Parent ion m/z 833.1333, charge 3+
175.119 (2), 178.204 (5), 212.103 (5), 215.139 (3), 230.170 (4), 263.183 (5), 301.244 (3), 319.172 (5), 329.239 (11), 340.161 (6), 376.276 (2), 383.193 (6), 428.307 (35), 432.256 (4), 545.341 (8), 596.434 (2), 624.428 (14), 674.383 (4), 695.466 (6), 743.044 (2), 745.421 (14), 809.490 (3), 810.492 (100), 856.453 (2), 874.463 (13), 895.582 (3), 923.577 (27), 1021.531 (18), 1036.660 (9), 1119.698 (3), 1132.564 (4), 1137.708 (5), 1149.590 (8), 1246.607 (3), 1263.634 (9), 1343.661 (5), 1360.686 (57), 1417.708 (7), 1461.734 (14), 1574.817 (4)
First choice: (tmt)-VVPVADIITPNQFEAELLSGR - high, 99%
Mods: a TMT 6/10/11-plex tag on the N-terminus | Formula: C110[13C]4H186N27[15N]O34 | Mass error: -0.4 ppm | Protein: Pyridoxal kinase (Pdxk, Q8K183) | Position in protein: 140-160 | Neutral mass: 2496.378 Da | Residues the ladder does not order: P3-V4, S19-G20
Explained peaks: 175.119 (y1); 212.103 (internal PN); 215.139 (internal IT); 230.170 (cleaved tag); 301.244 (a1); 319.172 (y3); 329.239 (b1); 340.161 (internal PNQ); 383.193 (internal PVAD); 428.307 (b2); 432.256 (y4); 545.341 (y5); 596.434 (a4); 624.428 (b4); 674.383 (y6); 695.466 (b5); 745.421 (y7); 810.492 (b6); 856.453 (y8-18); 874.463 (y8); 895.582 (a7); 923.577 (b7); 1021.531 (y9); 1036.660 (b8); 1119.698 (b9-18); 1132.564 (y10-17); 1137.708 (b9); 1149.590 (y10); 1246.607 (y11-17); 1263.634 (y11); 1343.661 (y12-17); 1360.686 (y12); 1461.734 (y13); 1574.817 (y14)

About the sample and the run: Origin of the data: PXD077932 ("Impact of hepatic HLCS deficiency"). Source species: Mus musculus. Conditions of this sample: run type: fraction series; material: liver; genotype: Hlcs floxed; time: 24 h fasted; tmt mix: eGFP-injected control and iCre-injected Hlcs liver knockout; fraction: 7. The peptides result from digestion with trypsin. How were the spectra acquired? On Orbitrap Fusion Lumos, using HCD.